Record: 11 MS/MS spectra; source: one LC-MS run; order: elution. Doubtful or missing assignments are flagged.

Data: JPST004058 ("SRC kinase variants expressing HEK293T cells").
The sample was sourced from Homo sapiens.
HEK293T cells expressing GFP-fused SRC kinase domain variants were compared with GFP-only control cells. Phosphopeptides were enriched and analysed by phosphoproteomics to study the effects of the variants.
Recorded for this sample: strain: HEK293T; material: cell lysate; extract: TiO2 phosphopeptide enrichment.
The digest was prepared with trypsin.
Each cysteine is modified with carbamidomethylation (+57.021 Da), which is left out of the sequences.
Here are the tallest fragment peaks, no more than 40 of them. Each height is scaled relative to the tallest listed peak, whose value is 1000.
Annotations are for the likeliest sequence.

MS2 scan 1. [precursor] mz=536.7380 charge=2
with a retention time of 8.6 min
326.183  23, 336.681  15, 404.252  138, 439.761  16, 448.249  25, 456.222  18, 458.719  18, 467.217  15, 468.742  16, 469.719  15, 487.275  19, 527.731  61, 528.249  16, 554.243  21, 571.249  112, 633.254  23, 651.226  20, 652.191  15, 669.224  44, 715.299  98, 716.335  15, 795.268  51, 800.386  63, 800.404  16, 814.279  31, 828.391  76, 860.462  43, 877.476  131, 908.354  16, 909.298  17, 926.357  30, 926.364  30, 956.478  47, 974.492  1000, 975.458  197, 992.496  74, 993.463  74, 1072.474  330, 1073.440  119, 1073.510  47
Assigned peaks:
404.252  y4
456.222  b4-H3PO4
527.731  prec-H2O 2+
571.249  b5-H3PO4
651.226  b5-H2O
652.191  b5-NH3
669.224  b5
715.299  b7-H3PO4
795.268  b7-H2O
828.391  b8-H3PO4
908.354  b8-H2O
926.364  b8
1072.474  prec
Top hit: RTES(ph)DSGLK
Confidence in the match: 65%
Not ruled out: RT(ph)ESDSGLK (30%)
Localization is not certain.

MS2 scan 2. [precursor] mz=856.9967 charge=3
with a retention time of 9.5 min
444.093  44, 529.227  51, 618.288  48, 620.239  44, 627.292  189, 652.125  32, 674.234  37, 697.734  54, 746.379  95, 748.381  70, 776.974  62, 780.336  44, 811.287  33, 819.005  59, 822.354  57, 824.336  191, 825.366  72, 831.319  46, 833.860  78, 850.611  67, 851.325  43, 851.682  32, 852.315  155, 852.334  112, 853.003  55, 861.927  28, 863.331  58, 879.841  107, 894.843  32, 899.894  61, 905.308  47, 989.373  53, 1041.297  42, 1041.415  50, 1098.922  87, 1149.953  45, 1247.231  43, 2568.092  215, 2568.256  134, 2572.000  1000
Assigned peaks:
674.234  b6
746.379  y7
811.287  b7
824.336  prec-H3PO4 3+
851.325  prec-NH3 3+
863.331  b15-H3PO4 2+
879.841  y15 2+
1041.415  y18 2+
1098.922  y19 2+
Top hit: NEEDEGHS(ph)NSS(ph)PRHSEAATAQR
Confidence in the match: 20%
Not ruled out: NEEDEGHSNSS(ph)PRHS(ph)EAATAQR (15%); NEEDEGHSNS(ph)S(ph)PRHSEAATAQR (10%); NEEDEGHS(ph)NSSPRHS(ph)EAATAQR (5%); other (50%)
Localization is not certain.

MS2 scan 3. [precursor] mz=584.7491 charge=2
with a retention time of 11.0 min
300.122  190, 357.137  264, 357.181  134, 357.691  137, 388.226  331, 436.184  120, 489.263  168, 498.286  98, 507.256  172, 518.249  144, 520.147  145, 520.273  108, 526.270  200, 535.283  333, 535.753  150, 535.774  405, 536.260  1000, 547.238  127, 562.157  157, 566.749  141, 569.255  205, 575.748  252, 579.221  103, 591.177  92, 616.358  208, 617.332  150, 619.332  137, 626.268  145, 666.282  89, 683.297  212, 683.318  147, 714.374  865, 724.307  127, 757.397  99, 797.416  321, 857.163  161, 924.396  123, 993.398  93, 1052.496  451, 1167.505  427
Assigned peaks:
357.137  b4-H3PO4
357.691  y8 2+
489.263  y5
535.753  prec-H3PO4 2+
575.748  prec-H2O 2+
591.177  b6-H2O
683.297  b8-H3PO4
714.374  y8
797.416  y9-H3PO4
924.396  b11-H3PO4
Top hit: GSET(ph)PGATPGSK
Confidence in the match: 75%
Not ruled out: GS(ph)ETPGATPGSK (20%)
Localization is not certain.

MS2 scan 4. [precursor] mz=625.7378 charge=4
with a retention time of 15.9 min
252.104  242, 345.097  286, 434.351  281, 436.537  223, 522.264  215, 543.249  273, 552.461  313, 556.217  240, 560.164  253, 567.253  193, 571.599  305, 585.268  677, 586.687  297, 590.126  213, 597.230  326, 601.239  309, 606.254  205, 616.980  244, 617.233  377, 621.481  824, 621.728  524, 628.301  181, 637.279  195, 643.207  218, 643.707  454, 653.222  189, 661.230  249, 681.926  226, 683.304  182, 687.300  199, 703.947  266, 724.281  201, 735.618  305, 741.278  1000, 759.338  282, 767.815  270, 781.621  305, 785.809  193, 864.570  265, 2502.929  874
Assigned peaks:
522.264  y4
556.217  y17 4+
560.164  b7-H2O 2+
585.268  y10 2+
601.239  prec-H3PO4 4+
621.481  prec-NH3 4+
621.728  prec-NH3 4+ isotope
741.278  y17 3+
Top hit: DYTY(ph)RDY(ph)GHSSSRDDYPSR
Confidence in the match: 20%
Not ruled out: DY(ph)TYRDY(ph)GHSSSRDDYPSR (15%); DY(ph)TY(ph)RDYGHSSSRDDYPSR (15%); other (50%)
Localization is not certain.

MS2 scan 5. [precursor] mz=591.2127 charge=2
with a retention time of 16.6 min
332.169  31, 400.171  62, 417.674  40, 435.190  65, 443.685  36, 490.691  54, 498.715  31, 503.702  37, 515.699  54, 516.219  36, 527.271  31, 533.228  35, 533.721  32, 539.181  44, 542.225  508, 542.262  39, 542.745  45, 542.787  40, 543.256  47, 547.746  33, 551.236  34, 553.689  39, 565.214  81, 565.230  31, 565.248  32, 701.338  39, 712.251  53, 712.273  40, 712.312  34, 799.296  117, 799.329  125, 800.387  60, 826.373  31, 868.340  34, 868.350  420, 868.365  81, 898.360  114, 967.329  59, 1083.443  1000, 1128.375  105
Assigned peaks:
400.171  y5 2+
498.715  y7-H3PO4 2+
539.181  y7-NH3 2+
542.225  prec-H3PO4 2+
565.214  y3
799.329  y5
868.350  y6-H3PO4
Top hit: SQS(ph)PHY(ph)FR
Confidence in the match: 75%
Not ruled out: S(ph)QSPHY(ph)FR (20%)
Localization is not certain.

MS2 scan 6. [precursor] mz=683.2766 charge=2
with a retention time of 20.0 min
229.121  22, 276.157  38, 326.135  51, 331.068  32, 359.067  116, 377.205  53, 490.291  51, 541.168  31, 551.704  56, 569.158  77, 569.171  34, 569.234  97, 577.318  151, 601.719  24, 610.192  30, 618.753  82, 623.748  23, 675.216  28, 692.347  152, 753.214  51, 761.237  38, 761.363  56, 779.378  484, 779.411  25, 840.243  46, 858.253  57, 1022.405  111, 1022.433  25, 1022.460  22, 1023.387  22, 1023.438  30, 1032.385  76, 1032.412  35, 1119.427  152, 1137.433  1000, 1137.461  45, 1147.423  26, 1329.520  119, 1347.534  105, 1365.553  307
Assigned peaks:
229.121  b2
276.157  y2
326.135  b3-H2O
331.068  int Y(ph)S
359.067  int DY(ph)
377.205  y3
490.291  y4
569.158  b4-H2O
577.318  y5
618.753  y10 2+
692.347  y6
761.363  y7-H2O
779.378  y7
858.253  b7-H2O
1022.405  y8
1119.427  y9-H2O
1137.433  y9
1365.553  prec
Top hit: EVDY(ph)SDSLTEK
Confidence in the match: 99%
Not ruled out: none found
Calculated monoisotopic mass: 1364.5385 Da
Mass error: +0.1 ppm

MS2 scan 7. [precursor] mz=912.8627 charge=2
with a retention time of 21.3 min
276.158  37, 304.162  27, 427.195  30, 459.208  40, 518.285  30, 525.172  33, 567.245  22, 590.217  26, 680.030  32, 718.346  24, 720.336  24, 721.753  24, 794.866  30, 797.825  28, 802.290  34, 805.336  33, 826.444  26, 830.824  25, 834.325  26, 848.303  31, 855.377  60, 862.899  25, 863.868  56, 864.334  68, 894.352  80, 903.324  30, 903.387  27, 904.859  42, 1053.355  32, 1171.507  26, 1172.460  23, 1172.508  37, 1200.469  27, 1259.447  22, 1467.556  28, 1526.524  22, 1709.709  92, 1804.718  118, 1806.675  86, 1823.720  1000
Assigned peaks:
276.158  y2
427.195  b4-H3PO4
518.285  y4
525.172  b4
720.336  y6
863.868  prec-H3PO4 2+
1171.507  y10
1172.508  y10 isotope
1467.556  y12
Top hit: QTQS(ph)ESSNYDSELEK
Confidence in the match: 80%
Not ruled out: other (20%)

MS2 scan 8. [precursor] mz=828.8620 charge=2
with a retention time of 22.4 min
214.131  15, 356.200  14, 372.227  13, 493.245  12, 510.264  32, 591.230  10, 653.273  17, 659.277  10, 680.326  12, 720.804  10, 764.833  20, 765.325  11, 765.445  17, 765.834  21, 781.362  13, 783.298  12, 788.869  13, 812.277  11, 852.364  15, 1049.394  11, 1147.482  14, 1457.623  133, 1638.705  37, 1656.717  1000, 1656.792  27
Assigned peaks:
493.245  b6-NH3
510.264  b6
680.326  y11-H3PO4 2+
720.804  y11-NH3 2+
764.833  y12 2+
852.364  b8
1457.623  y11
1656.717  prec
Top hit: GAAPNVVY(ph)TYT(ph)GKR
Confidence in the match: 30%
Not ruled out: GAAPNVVY(ph)TY(ph)TGKR (30%); GAAPNVVY(ph)T(ph)YTGKR (25%); other (15%)
Localization is not certain.

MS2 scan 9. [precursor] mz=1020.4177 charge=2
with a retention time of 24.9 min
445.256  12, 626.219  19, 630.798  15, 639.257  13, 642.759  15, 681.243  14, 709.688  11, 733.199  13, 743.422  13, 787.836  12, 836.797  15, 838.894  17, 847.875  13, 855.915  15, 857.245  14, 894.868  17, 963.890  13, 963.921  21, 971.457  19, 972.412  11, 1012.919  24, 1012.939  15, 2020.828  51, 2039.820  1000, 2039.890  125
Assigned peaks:
743.422  y7
2039.820  prec
Top hit: DHANY(ph)EEDENGDITPIK
Confidence in the match: 45%
Not ruled out: DHANYEEDENGDIT(ph)PIK (15%); other (40%)
Localization is not certain.

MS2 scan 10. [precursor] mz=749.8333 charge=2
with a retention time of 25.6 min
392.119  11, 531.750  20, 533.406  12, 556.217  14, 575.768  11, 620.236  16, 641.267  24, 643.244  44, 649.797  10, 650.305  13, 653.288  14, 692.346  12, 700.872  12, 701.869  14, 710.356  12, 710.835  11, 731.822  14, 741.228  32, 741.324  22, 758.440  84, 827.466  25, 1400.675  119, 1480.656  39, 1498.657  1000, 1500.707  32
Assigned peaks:
531.750  y10 2+
556.217  b5-H2O
620.236  b12 2+
643.244  b6-H3PO4
741.228  b6
741.324  prec-NH3 2+
758.440  y8
827.466  y9-H3PO4
1498.657  prec
Top hit: DSFSHS(ph)PGAVSSLK
Confidence in the match: 90%
Not ruled out: none found
Calculated monoisotopic mass: 1497.6501 Da
Mass error: +1.3 ppm

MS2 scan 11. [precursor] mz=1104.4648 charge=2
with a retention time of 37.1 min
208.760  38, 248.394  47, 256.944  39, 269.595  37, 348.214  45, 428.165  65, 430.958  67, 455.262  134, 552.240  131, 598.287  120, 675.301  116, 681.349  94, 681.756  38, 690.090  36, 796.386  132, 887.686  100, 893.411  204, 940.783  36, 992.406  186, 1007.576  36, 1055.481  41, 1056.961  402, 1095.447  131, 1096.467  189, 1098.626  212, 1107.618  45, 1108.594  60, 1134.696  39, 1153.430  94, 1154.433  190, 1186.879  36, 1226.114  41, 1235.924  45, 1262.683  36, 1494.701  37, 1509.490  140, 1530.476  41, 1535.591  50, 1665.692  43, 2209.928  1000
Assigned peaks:
455.262  b4
681.349  b6
796.386  b7
1055.481  b10
1095.447  prec-H2O 2+
1153.430  y9
Top hit: LNINPEDGMADYSDPS(ph)YVK
Confidence in the match: 20%
Not ruled out: LNINPEDGMADY(ph)SDPSYVK (15%); LNINPEDGMADYS(ph)DPSYVK (15%); LNINPEDGMADYSDPSY(ph)VK (5%); other (45%)
Localization is not certain.